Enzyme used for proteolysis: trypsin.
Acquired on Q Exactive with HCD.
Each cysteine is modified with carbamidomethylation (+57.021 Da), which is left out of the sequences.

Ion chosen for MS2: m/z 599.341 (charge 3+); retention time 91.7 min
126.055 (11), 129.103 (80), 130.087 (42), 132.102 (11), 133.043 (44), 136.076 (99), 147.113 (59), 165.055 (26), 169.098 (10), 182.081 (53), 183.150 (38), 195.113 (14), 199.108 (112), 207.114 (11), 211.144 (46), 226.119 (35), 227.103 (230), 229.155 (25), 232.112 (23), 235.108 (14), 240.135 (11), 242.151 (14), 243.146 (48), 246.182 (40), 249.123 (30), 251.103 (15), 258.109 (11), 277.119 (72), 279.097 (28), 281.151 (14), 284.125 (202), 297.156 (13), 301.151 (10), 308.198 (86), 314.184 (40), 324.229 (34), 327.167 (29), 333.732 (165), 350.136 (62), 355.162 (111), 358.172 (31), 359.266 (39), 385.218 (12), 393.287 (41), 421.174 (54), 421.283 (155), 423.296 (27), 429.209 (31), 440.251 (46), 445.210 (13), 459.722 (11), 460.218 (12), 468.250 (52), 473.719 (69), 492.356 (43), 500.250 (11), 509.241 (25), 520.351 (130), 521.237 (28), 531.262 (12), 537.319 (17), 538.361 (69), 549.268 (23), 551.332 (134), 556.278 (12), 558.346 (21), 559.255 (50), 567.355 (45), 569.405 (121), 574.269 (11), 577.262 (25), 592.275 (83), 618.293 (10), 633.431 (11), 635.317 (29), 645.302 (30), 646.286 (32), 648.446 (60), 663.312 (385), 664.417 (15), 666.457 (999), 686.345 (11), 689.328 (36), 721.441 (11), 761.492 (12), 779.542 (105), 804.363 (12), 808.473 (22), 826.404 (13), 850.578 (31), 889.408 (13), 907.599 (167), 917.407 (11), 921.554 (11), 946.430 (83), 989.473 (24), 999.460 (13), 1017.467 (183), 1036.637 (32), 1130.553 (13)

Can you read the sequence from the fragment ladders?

The neutral mass is 1795.001 Da for the 3+ precursor at m/z 599.341.

Starting from water plus a proton (19.018), the y series reads from the C-terminus:
y1 147.113: +128.095 = K
y2 246.182: +99.069 = V
y3 359.266: +113.084 = L/I
y5 569.405: +210.139 = a gap, perhaps L/I + P
y6 666.457: +97.052 = P
y7 779.542: +113.085 = L/I
y8 850.578: +71.036 = A
y9 907.599: +57.021 = G
y10 1036.637: +129.038 = E
Beyond the last y ion, up to the whole peptide (MH+): 759.37 = a stretch of undetermined residues

b ladder (N-terminus first), start = proton (1.007):
b2 243.146: +242.139 = a gap, perhaps E + L/I, or K + N
b3 358.172: +115.026 = D
b4 521.237: +163.065 = Y
b5 592.275: +71.038 = A
b6 663.312: +71.037 = A
b8 889.408: +226.096 = a gap, perhaps E + P
b9 946.430: +57.022 = G
b10 1017.467: +71.037 = A
b11 1130.553: +113.086 = L/I

From b 663.312, y 1036.637 and the neutral mass: 97.07 = P

Sequence with mass gaps: <242.139>DYAAPEGALP<210.139>LVK. L stands for leucine or isoleucine, which have the same mass.

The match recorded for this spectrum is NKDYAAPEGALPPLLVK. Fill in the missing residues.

242.139 Da is NK, whose residues add up to 242.138.
210.139 Da is PL, whose residues add up to 210.137.
Total: 1794.988 Da calculated, 1795.001 Da from the precursor.

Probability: 0.99
What each peak is:
129.103,y1-H2O
130.087,y1-NH3
136.076,immonium Y
147.113,y1
169.098,AP internal
183.150,LP-CO internal
195.113,PP internal
199.108,PE-CO internal
207.114,YA-CO internal
211.144,LP internal
226.119,b2-NH3
227.103,PE internal
229.155,y2-NH3
235.108,YA internal
240.135,AAP internal
242.151,GAL internal
243.146,b2
246.182,y2
251.103,DY-CO internal
258.109,EGA internal
279.097,DY internal
284.125,PEG internal
308.198,LPP internal
324.229,PLL internal
333.732,y6^2+
350.136,DYA internal
355.162,APEG internal
358.172,b3
359.266,y3
421.174,DYAA internal
421.283,LPPL internal
423.296,PLLV internal
445.210,b8^2+
468.250,PEGAL internal
473.719,b9^2+
509.241,b10^2+
520.351,PPLLV internal
521.237,b4
558.346,y11-H2O^2+
567.355,y11^2+
569.405,y5
574.269,b5-H2O
592.275,b5
635.317,a6
645.302,b6-H2O
646.286,b6-NH3
663.312,b6
666.457,y6
779.542,y7
850.578,y8
889.408,b8
907.599,y9
946.430,b9
989.473,a10
999.460,b10-H2O
1017.467,b10
1036.637,y10
1130.553,b11